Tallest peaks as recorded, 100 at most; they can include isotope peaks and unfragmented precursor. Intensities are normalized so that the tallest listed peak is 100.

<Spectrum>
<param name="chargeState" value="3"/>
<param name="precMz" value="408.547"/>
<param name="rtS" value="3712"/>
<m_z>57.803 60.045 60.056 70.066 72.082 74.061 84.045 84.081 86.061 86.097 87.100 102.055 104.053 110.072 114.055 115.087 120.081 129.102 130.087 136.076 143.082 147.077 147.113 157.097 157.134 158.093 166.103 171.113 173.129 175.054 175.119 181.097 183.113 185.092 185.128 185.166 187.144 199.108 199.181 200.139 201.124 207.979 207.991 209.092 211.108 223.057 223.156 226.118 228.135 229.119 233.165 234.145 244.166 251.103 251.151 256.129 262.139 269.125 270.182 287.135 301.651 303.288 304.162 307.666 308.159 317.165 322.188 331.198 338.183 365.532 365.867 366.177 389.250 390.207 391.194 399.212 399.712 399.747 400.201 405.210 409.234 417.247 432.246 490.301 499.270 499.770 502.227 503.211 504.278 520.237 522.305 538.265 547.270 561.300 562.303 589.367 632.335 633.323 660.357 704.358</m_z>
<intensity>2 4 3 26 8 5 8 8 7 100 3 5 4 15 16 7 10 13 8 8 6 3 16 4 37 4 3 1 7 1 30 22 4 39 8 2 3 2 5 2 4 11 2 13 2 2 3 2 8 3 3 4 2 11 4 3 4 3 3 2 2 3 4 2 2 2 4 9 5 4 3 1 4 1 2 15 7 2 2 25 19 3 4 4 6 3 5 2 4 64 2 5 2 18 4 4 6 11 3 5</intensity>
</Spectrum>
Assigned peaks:
147.113	y1
74.061	y1(2+)
234.145	y2
331.198	y3
166.103	y3(2+)
432.246	y4
547.270	y5
660.357	y6
399.212	y7(2+)
499.270	y9(2+)
365.532	y10(3+)
129.102	y1-H2O
130.087	y1-NH3
157.097	y3-H2O(2+)
390.207	y7-H2O(2+)
209.092	b2-H2O
102.055	a1
199.108	a2
338.183	internal-SLH
366.177	internal-HLD
60.045	imm S
70.066	imm P
84.045	imm E-H2O
84.081	imm K-NH3
86.097	imm L/I
110.072	imm H
87.100	imm L/I iso1
365.867	y10(3+) iso1
399.712	y7(2+) iso1
499.770	y9(2+) iso1
What it could be:
1. EPSLHLDTPSK, confident
PTMs: none; Elemental formula: C53H86N14O19; Theoretical neutral mass: 1222.6194 Da; Matched intensity: 36%; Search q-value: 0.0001; Protein match: DNA topoisomerase 2-binding protein 1 (Topbp1, Q6ZQF0); Protein's organism: Mus musculus; Precursor neutral mass: 1222.619 Da

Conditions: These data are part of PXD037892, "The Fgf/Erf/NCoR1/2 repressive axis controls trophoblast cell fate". The sample analysed here came from Mus musculus. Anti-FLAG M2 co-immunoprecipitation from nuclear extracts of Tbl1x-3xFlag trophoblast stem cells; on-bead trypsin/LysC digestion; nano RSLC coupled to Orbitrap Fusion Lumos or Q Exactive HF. Protein digestion was performed with trypsin. Fragmentation was done with HCD.